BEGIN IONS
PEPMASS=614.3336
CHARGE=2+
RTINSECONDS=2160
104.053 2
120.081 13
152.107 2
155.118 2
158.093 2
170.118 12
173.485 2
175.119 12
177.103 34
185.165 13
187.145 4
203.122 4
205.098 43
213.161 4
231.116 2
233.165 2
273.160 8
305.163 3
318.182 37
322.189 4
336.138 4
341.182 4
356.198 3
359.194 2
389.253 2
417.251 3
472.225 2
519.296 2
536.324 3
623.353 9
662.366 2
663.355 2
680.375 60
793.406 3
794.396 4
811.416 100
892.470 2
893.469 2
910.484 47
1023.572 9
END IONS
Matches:
  GFLVMGSK(hib)FR [good, 90%]
PTMs: hydroxyisobutyrylation on K8; Elemental formula: C57H90N14O14S; Mass error: +3.6 ppm; Bond coverage: 8 of 9; Source protein: Band 4.1-like protein 1 (Epb41l1, Q9Z2H5); Residues: 385-394; Protein's organism: Mus musculus
Assignments:
175.119	y1 +R
322.189	y2 +F
536.324	y3 +K(hib)
623.353	y4 +S
680.375	y5 +G
811.416	y6 +M
910.484	y7 +V
1023.572	y8 +L
205.098	b2 +GF
318.182	b3 +L
417.251	b4 +V
158.093	y1-17
305.163	y2-17
519.296	y3-17
662.366	y5-18
793.406	y6-18
794.396	y6-17
892.470	y7-18
177.103	a2
389.253	a4
185.165	LV-28 internal
203.122	VM-28 internal
213.161	LV internal
231.116	VM internal
341.182	GSK(hib)-18 internal
359.194	GSK(hib) internal
104.053	imm(M)
120.081	imm(F)

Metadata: Sampled organism(s): Mus musculus. Protease used: trypsin. Acquisition details: instrument Q Exactive Plus, fragmentation HCD.